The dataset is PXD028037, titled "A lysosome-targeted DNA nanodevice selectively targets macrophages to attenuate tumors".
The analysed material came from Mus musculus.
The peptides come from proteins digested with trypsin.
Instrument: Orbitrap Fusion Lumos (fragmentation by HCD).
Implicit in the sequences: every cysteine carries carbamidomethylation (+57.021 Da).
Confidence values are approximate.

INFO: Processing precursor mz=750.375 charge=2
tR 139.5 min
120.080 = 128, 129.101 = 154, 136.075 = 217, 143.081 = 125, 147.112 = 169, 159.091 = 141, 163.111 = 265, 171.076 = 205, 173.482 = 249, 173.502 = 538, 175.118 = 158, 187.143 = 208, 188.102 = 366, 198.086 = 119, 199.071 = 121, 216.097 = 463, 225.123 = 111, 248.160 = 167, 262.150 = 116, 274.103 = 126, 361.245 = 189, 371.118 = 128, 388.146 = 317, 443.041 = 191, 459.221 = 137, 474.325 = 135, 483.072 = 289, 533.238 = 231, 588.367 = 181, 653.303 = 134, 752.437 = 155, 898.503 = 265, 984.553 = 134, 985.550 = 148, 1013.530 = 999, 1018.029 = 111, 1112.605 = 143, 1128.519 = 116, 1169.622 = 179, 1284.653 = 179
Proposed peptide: NTDGVN(deam)FYNILTK 99%
Mods: deamidation on N6; Formula: C67H102N16O23; Monoisotopic mass: 1498.7304 Da; Cleavages seen: 10 of 12; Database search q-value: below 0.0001; Source protein: Retinoid-inducible serine carboxypeptidase (Scpep1, Q920A5); Taxon: Mus musculus; Measured neutral mass: 1498.735 Da
Interpreted peaks:
120.080 = 128 (F immonium), 129.101 = 154 (y1-H2O), 136.075 = 217 (Y immonium), 143.081 = 125 (?), 147.112 = 169 (y1), 159.091 = 141 (?), 163.111 = 265 (?), 171.076 = 205 (?), 173.482 = 249 (?), 173.502 = 538 (?), 175.118 = 158 (?), 187.143 = 208 (?), 188.102 = 366 (a2), 198.086 = 119 (b2-H2O), 199.071 = 121 (b2-NH3), 216.097 = 463 (b2), 225.123 = 111 (?), 248.160 = 167 (y2), 262.150 = 116 (?), 274.103 = 126 (int. TDG), 361.245 = 189 (y3), 371.118 = 128 (b4-NH3), 388.146 = 317 (b4), 443.041 = 191 (?), 459.221 = 137 (?), 474.325 = 135 (y4), 483.072 = 289 (?), 533.238 = 231 (?), 588.367 = 181 (y5), 653.303 = 134 (?), 752.437 = 155 (?), 898.503 = 265 (y7), 984.553 = 134 (?), 985.550 = 148 (?), 1013.530 = 999 (y8), 1018.029 = 111 (?), 1112.605 = 143 (y9), 1128.519 = 116 (?), 1169.622 = 179 (y10), 1284.653 = 179 (y11)